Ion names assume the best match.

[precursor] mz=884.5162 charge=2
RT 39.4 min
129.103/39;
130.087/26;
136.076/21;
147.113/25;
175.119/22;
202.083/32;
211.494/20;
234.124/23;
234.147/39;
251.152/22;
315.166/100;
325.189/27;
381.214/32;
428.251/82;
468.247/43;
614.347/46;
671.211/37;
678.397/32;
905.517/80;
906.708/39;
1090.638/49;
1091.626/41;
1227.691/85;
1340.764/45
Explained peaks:
  147.113 y1 +K
  234.147 y2 +S
  381.214 y3 +F
  468.247 y4 +S
  905.517 y8
  1090.638 y10 +GK
  1227.691 y11 +H
  614.347 y11 2+
  1340.764 y12 +L
  202.083 b2 +NS
  315.166 b3 +L
  428.251 b4 +L
  678.397 b6 +LH
  129.103 y1-H2O
  130.087 y1-NH3
  251.152 LH internal
  325.189 PVQ internal
Peptide: NSLLLHGKPVQISFSK - 0.99
Modifications: none
Error: +7.7 ppm
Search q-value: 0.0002
Protein: RRM domain-containing protein (DDB_G0275365, Q553T2)
Protein's organism: Dictyostelium discoideum

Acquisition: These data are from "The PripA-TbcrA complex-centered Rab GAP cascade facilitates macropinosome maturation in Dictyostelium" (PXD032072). Sample from Dictyostelium discoideum. The peptides come from proteins digested with trypsin. Acquisition details: instrument Q Exactive, fragmentation HCD.